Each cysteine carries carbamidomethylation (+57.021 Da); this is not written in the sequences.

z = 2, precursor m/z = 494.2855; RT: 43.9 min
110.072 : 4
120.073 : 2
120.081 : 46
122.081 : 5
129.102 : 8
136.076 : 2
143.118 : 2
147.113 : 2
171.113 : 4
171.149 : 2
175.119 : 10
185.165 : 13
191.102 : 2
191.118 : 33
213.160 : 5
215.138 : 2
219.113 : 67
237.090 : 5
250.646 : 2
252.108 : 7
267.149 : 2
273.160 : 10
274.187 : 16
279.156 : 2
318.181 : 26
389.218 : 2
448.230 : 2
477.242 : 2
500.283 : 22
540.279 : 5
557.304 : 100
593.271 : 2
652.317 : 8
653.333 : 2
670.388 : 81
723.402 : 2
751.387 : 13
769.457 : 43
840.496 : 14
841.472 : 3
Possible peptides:
* FAVLGPEVR, 99%
Mods: none
Monoisotopic mass: 986.5549 Da
Share of listed intensity explained: 85%
Cleavages seen: 7 of 8
Protein match: Putative uncharacterized protein LINC02875 (LINC02875, Q86X59)
Stretches of unproven order: P6-E7
Peak identities: imm(F) at 120.081, int AV-CO at 143.118, int AV at 171.113, y1 at 175.119, int VL-CO at 185.165, a2 at 191.118, int VL at 213.160, b2 at 219.113, y4 2+ at 250.646, y2 at 274.187, y5 2+ at 279.156, b3 at 318.181, y4 at 500.283, y5-NH3 at 540.279, y5 at 557.304, y6 at 670.388, y7 at 769.457, y8 at 840.496

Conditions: In terms of species, the sample is from Homo sapiens. Fragmentation type: HCD.